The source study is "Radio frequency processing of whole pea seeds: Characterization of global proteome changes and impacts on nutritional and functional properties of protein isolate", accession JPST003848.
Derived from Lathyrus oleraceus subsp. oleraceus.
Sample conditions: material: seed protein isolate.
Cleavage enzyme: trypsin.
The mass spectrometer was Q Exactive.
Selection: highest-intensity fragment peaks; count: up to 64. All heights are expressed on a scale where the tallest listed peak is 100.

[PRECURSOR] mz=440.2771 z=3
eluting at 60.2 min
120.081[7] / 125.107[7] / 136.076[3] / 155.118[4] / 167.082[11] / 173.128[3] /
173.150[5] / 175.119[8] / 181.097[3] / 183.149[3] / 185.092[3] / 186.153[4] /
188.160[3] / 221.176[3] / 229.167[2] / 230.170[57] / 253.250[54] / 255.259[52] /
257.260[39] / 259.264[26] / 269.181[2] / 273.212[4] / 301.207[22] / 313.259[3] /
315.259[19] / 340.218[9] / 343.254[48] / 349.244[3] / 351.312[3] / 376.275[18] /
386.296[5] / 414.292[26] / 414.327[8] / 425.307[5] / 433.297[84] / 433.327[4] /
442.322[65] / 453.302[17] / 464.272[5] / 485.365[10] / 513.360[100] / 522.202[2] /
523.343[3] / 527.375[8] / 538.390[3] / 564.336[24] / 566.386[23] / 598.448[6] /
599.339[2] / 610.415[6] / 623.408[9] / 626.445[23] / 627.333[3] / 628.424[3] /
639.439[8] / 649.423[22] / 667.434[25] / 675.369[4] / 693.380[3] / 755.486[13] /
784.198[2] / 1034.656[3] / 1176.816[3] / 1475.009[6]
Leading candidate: [TMT6plex]-LVALEMGK[TMT6plex]
Probability correct: 0.99
Mods: a TMT 6/10/11-plex tag on the N-terminus and a TMT 6/10/11-plex tag on K8 | Chemical formula: C54[13C]8H109N11[15N]2O15S | Calculated monoisotopic mass: 1317.8096 Da | Error: -0.1 ppm | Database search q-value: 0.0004 | Neutral mass: 1317.809 Da
Peak assignments:
120.081[7] [unassigned] / 125.107[7] [unassigned] / 136.076[3] [unassigned] / 155.118[4] [unassigned] / 167.082[11] [unassigned] / 173.128[3] [unassigned] /
173.150[5] [unassigned] / 175.119[8] [unassigned] / 181.097[3] [unassigned] / 183.149[3] [unassigned] / 185.092[3] [unassigned] / 186.153[4] [unassigned] /
188.160[3] [unassigned] / 221.176[3] [unassigned] / 229.167[2] [unassigned] / 230.170[57] [tag ion] / 253.250[54] [unassigned] / 255.259[52] [unassigned] /
257.260[39] [unassigned] / 259.264[26] [unassigned] / 269.181[2] [unassigned] / 273.212[4] [unassigned] / 301.207[22] [unassigned] / 313.259[3] [unassigned] /
315.259[19] [a1] / 340.218[9] [unassigned] / 343.254[48] [b1] / 349.244[3] [unassigned] / 351.312[3] [unassigned] / 376.275[18] [y1] /
386.296[5] [unassigned] / 414.292[26] [unassigned] / 414.327[8] [a2] / 425.307[5] [unassigned] / 433.297[84] [y2] / 433.327[4] [unassigned] /
442.322[65] [b2] / 453.302[17] [unassigned] / 464.272[5] [unassigned] / 485.365[10] [a3] / 513.360[100] [b3] / 522.202[2] [unassigned] /
523.343[3] [unassigned] / 527.375[8] [unassigned] / 538.390[3] [unassigned] / 564.336[24] [y3] / 566.386[23] [unassigned] / 598.448[6] [a4] /
599.339[2] [unassigned] / 610.415[6] [unassigned] / 623.408[9] [unassigned] / 626.445[23] [b4] / 627.333[3] [unassigned] / 628.424[3] [unassigned] /
639.439[8] [unassigned] / 649.423[22] [unassigned] / 667.434[25] [unassigned] / 675.369[4] [y4-H2O] / 693.380[3] [y4] / 755.486[13] [b5] /
784.198[2] [unassigned] / 1034.656[3] [unassigned] / 1176.816[3] [unassigned] / 1475.009[6] [unassigned]